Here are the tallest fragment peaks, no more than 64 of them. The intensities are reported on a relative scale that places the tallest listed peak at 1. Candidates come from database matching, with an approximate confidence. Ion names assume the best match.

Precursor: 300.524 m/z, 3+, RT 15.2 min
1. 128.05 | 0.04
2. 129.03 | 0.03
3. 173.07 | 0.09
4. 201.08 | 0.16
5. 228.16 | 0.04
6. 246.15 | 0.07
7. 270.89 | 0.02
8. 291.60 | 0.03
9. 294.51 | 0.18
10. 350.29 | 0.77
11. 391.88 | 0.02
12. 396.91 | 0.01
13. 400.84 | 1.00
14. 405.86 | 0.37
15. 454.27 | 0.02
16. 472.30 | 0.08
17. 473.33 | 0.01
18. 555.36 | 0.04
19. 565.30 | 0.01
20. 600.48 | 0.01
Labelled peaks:
ion	m/z
y7++	400.84
y6++	350.29
prec-H2O+++	294.51
b2	201.08
a2	173.07
y4	472.30
y2	246.15
y5-H2O++	291.60
y7-H2O++	391.88
y4-H2O	454.27
y4 iso1	473.33
y5	600.48
Leading candidate: VTVKPEVK (almost certain, 99%)
Mods: none
Chemical formula: C41H74N10O12
Calculated monoisotopic mass: 898.5488 Da
Share of listed intensity explained: 81%
Bond coverage: 5 of 7
Protein: Trigger factor (tig, P80698)
Location: 110-117
Species: Bacillus subtilis
Neutral mass: 898.550 Da
Residues the ladder does not order: P5-E6, V7-K8

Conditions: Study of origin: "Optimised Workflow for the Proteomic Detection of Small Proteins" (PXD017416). Sample source (organism): Bacillus subtilis subsp. subtilis str. 168. Conditions of this sample: strain: 168 trp+; material: cells; extract: Lys-C digest; method: LTQ Orbitrap Elite, CID. The method of fragmentation was CID. Fragment m/z values are accurate only to about 0.5.